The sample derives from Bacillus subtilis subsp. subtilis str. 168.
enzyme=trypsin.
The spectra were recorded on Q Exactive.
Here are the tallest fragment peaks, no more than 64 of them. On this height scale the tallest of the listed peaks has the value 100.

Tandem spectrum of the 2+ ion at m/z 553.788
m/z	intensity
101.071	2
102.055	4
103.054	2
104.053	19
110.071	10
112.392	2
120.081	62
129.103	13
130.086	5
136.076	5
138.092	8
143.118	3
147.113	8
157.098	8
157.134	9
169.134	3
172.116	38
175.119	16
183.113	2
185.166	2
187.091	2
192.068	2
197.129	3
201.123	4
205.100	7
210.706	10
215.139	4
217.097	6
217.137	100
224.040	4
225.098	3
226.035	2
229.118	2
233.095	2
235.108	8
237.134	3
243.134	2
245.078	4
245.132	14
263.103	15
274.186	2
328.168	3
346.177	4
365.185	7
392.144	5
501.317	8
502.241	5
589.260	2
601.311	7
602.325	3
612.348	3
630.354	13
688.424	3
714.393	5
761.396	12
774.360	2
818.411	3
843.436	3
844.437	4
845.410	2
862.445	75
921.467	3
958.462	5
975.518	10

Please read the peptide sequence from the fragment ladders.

Given a precursor m/z of 553.788 and a charge of 2+, the neutral mass equals 1105.561 Da.

We read the y series from the C-terminus, starting from water plus a proton (19.018):
y1 175.119: +156.101 = R
y2 274.186: +99.067 = V
y4 501.317: +227.131 = possibly A + R, or L/I + N, or Q + V (order not shown)
y5 630.354: +129.037 = E
y6 761.396: +131.042 = M
y7 862.445: +101.049 = T
y8 975.518: +113.073 = L/I
Final y -> MH+: 131.05 = M

b series, reading in from the N-terminus, initial value a proton (1.007):
b2 245.132: +244.125 = possibly F + P, or L/I + M (order not shown)
b3 346.177: +101.045 = T

Result: MLTME[227.131]VR, incomplete where a mass is shown. L is written for L/I.

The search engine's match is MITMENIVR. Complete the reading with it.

227.131: NI, 227.127 by calculation
Peptide mass: 1105.562 Da (calculated).

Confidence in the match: 0.99
Assigned peaks: 102.055 immonium E | 104.053 immonium M | 175.119 y1 | 197.129 int IT-H2O | 205.100 int TM-CO | 215.139 int IT | 217.137 a2 | 233.095 int TM | 245.132 b2 | 274.186 y2 | 328.168 b3-H2O | 346.177 b3 | 501.317 y4 | 612.348 y5-H2O | 630.354 y5 | 761.396 y6 | 844.437 y7-H2O | 845.410 y7-NH3 | 862.445 y7 | 975.518 y8